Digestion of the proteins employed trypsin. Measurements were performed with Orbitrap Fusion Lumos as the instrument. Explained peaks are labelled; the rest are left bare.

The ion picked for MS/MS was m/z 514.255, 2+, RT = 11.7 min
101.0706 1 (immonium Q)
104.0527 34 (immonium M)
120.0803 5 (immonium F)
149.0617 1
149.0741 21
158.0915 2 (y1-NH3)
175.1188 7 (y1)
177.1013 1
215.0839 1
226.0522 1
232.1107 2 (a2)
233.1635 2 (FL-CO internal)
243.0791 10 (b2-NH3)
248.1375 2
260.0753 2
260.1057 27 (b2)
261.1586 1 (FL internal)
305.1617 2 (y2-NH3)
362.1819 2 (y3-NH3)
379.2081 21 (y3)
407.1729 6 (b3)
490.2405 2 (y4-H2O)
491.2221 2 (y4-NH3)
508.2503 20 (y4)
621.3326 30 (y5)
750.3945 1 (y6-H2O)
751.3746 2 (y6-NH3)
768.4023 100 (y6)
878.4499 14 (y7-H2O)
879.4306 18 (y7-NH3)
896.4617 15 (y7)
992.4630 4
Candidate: MQFLEGFR
Chance of being right: 0.99
PTMs: none | Formula: C47H70N12O12S | Calculated mass: 1026.4957 Da | Residues the ladder does not order: G6-F7